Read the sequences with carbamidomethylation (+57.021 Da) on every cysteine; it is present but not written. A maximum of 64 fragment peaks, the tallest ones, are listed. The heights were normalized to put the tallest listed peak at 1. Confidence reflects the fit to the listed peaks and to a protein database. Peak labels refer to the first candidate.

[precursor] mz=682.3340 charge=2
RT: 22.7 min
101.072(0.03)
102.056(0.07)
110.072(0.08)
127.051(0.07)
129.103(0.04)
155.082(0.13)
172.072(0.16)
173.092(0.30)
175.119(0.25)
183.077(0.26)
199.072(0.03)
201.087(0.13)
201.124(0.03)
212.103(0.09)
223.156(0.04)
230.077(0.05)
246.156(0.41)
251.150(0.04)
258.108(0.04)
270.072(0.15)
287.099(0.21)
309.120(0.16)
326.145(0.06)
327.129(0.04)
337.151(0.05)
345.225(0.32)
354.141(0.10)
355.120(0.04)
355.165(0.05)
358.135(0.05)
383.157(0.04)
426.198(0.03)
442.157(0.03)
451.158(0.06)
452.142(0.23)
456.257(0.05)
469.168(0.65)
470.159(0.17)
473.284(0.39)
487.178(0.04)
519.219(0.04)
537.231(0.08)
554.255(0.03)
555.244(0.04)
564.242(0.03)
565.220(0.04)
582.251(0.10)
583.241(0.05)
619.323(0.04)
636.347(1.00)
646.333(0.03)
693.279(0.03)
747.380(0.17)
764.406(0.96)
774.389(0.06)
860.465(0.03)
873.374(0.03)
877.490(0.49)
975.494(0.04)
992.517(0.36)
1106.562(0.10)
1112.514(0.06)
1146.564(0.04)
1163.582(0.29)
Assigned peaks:
175.119	y1 +R
246.156	y2 +A
345.225	y3 +V
473.284	y4 +Q
636.347	y5 +Y
764.406	y6 +Q
877.490	y7 +L
992.517	y8 +D
1106.562	y9 +N
1163.582	y10 +G
201.087	b2 +EA
258.108	b3 +G
487.178	b5 +ND
456.257	y4-NH3
619.323	y5-NH3
747.380	y6-NH3
860.465	y7-NH3
975.494	y8-NH3
1146.564	y10-NH3
183.077	b2-H2O
354.141	b4-H2O
469.168	b5-H2O
582.251	b6-H2O
583.241	b6-NH3
873.374	b8-H2O
102.056	a1
173.092	a2
172.072	int GN
230.077	int ND
287.099	int GND
358.135	int AGND
101.072	Imm-Q
Matches: {"EAGNDLQYQVAR": "firm, 99%"}
Mods: none; Calculated mass: 1362.6528 Da; Error: +0.5 ppm; Intensity explained: 77%; Bonds covered: 10 of 11; Source protein: Type VI secretion system tip protein VgrG (vgrG, A0A6L9JYA8); Species: Photorhabdus laumondii; Precursor neutral mass: 1362.653 Da; Stretches of unproven order: E1-A2

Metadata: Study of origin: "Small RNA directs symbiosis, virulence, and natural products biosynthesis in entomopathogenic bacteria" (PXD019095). Origin (species): Photorhabdus laumondii. The study examines how the Hfq-dependent small RNA ArcZ controls specialized metabolite production in entomopathogenic bacteria by base-pairing with the mRNA of the repressor HexA. Label-free proteomics of bacterial cell pellets was used alongside transcriptomics to describe the regulon. Digestion: trypsin. MS/MS acquired on Q Exactive.